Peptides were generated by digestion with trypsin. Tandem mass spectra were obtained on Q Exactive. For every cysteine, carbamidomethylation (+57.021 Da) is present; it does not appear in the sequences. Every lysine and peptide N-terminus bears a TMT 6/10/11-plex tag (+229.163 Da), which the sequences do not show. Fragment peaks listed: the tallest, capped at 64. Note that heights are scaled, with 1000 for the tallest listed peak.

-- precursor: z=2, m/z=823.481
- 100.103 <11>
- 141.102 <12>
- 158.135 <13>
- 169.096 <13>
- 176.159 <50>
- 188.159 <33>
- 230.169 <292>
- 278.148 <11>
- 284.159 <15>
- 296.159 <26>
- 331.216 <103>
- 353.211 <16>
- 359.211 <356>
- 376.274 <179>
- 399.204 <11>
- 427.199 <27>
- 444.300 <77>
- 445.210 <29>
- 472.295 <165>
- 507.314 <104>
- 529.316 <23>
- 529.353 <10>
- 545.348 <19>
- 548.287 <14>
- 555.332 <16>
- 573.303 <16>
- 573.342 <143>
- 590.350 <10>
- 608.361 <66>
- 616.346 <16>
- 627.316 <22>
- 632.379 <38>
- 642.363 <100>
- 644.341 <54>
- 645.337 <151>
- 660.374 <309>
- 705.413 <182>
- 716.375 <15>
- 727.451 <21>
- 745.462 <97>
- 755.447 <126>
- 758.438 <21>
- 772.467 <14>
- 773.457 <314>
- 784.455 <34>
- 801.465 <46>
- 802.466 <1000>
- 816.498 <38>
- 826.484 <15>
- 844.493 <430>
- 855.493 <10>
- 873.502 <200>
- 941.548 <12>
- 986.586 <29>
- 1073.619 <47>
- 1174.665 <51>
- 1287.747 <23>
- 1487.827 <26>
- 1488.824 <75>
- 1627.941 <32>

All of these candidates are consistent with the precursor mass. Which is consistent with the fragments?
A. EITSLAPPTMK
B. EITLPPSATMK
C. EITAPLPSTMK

A: EITSLAPPTMK. How many b and y ions does each candidate match? 17 for A, 9 for B and 9 for C.

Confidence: very strong
Assignments:
802.47 → y5+
844.49 → b6+
359.21 → b1+
773.46 → b5+
660.37 → b4+
230.17 → intact tag
873.50 → y6+
705.41 → y4+
376.27 → y1+
472.30 → b2+
573.34 → b3+
755.45 → b5-H2O+
507.31 → y2+
331.22 → a1+
642.36 → b4-H2O+
745.46 → a5+
444.30 → a2+
608.36 → y3+
1174.67 → y9+
1073.62 → y8+
816.50 → a6+
632.38 → a4+
784.46 → y5-H2O+
986.59 → y7+
427.20 → int PPTM
296.16 → int PPT
1287.75 → y10+
545.35 → a3+
555.33 → b3-H2O+
826.48 → b6-H2O+
169.10 → int AP
141.10 → int AP-CO
941.55 → b7+
278.15 → int PPT-H2O
590.35 → y3-H2O+
855.49 → y6-H2O+